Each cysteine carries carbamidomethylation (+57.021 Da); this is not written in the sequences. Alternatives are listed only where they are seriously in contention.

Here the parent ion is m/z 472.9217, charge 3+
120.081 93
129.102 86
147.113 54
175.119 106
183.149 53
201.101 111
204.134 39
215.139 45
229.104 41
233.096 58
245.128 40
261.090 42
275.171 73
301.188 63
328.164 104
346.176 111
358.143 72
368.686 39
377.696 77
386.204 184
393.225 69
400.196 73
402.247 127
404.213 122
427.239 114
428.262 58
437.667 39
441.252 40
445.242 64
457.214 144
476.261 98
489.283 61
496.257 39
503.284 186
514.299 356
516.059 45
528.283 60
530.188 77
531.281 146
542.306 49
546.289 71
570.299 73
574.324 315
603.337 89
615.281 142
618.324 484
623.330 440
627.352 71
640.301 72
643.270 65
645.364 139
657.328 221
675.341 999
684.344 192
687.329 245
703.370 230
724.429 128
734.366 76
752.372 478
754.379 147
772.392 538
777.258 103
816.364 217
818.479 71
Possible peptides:
#1 VPFTISPGSEQVR 99%
Formula: C63H101N17O20
Calculated mass: 1415.7409 Da
Error: +1.7 ppm
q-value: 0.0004
Measured neutral mass: 1415.743 Da
Identified fragments:
120.081: Imm-F
175.119: y1
328.164: int. PFT-18
346.176: int. PFT
377.696: y7-18^2
402.247: y3
427.239: b4-18
445.242: b4
528.283: y10-18^2
531.281: y4
546.289: int. PFTIS
618.324: y5
627.352: b6-18
645.364: b6
657.328: y6-18
675.341: y6
754.379: y7-18
772.392: y7

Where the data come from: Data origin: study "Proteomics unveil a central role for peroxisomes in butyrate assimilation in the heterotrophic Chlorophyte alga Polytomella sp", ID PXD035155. The sample under study is from Polytomella sp. SAG 198.80. Sample conditions: strain: SAG 198.80; material: cells; medium: HBP medium with butyrate (1 gC/L); time: exponential growth phase. Protein cleavage by trypsin. The measurements were made on Q Exactive HF.